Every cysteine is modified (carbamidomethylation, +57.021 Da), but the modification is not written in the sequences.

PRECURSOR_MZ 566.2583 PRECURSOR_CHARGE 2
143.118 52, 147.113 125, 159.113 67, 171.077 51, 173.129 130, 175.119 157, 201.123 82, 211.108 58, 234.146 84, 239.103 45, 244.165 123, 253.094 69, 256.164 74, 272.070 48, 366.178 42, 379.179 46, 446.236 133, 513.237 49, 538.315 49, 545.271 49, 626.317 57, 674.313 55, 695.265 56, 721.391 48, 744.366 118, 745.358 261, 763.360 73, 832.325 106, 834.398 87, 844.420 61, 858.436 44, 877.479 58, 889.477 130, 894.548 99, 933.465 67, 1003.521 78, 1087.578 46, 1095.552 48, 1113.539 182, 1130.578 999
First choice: SVIHCDADSK
Reliability: medium, 75%
Precursor neutral mass: 1130.502 Da
Matched peaks:
147.113 y1
159.113 a2
234.146 y2
695.265 y6
832.325 y7

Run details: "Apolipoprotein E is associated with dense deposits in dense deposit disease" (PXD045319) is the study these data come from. Organism: Homo sapiens. Recorded for this sample: material: laser-microdissected glomeruli (FFPE kidney biopsy); clinical group: dense deposit disease. Digestion: trypsin.